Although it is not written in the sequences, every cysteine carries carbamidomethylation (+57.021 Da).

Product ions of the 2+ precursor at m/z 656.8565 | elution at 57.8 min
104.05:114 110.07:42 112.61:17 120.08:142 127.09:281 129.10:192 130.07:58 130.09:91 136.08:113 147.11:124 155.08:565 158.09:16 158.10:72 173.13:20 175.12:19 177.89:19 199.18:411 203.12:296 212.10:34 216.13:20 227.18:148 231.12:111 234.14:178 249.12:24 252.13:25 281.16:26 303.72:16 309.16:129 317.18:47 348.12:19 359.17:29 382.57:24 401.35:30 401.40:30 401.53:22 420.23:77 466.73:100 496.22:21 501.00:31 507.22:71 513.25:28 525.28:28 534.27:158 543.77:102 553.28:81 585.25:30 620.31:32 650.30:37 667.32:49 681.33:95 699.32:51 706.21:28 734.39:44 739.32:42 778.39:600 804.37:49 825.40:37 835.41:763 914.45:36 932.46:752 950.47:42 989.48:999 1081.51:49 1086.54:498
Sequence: ILPGPGPFNWSK
Reliability: 99%
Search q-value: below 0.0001; Order not fixed by the main ion series: none
Interpreted peaks: 989.48 (y9), 835.41 (y7), 932.46 (y8), 778.39 (y6), 155.08 (int. PG), 1086.54 (y10), 199.18 (a2), 127.09 (int. PG-CO), 129.10 (y1-H2O), 234.14 (y2), 534.27 (y4), 227.18 (b2), 120.08 (F immonium), 309.16 (int. PGPG), 147.11 (y1), 543.77 (y10^2), 466.73 (y8^2), 681.33 (y5), 130.09 (y1-NH3), 553.28 (int. PGPGPF), 420.23 (y3), 699.32 (int. PGPFNW), 914.45 (y8-H2O), 212.10 (int. GPG), 359.17 (int. PFN), 513.25 (int. PGPFN), 252.13 (int. PGP), 216.13 (y2-H2O)

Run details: Species of origin: Schistosoma mansoni. Sample details: material: esophageal fragment; time: adult, 45 days after mouse infection. The digest was prepared with trypsin.